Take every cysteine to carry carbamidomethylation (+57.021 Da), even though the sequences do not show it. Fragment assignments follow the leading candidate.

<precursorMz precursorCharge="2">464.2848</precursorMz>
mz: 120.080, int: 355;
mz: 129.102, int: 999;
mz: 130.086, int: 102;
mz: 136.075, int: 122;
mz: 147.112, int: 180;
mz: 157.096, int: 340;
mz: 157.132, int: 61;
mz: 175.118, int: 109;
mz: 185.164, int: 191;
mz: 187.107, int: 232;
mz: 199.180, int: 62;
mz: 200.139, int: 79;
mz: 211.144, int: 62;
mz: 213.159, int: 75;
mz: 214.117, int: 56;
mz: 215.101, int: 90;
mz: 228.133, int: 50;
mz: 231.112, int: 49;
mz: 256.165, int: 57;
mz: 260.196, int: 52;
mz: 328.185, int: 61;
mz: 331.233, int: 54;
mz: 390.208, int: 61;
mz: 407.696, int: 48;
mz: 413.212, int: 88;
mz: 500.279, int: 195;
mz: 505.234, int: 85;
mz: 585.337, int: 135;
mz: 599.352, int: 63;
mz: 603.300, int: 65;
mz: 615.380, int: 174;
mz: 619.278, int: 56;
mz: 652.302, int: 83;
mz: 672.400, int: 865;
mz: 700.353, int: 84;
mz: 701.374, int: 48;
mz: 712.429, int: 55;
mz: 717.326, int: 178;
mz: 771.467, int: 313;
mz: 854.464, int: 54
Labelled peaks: a2 = 129.102, y1-NH3 = 130.086, y1 = 147.112, b2 = 157.096, int VQ-CO = 200.139, int VGG = 214.117, int VQ = 228.133, b3 = 256.165, y2 = 260.196, y3 = 331.233, y6 = 615.380, y7 = 672.400, y8 = 771.467
First choice: GVVGGVQAIK
Probability correct: 99%
Modifications: none | Elemental formula: C41H74N12O12 | Calculated mass: 926.5549 Da | Share of listed intensity explained: 55% | Backbone bonds with an ion: 6 of 9 | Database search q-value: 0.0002 | Protein match: Kinesin-like protein klp-12 (klp-12, G5EGS3) | Measured neutral mass: 926.555 Da

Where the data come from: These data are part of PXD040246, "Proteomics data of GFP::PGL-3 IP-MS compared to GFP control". The sample was prepared from Caenorhabditis elegans. Proteins were digested with trypsin. These are HCD spectra acquired on Orbitrap Exploris 480.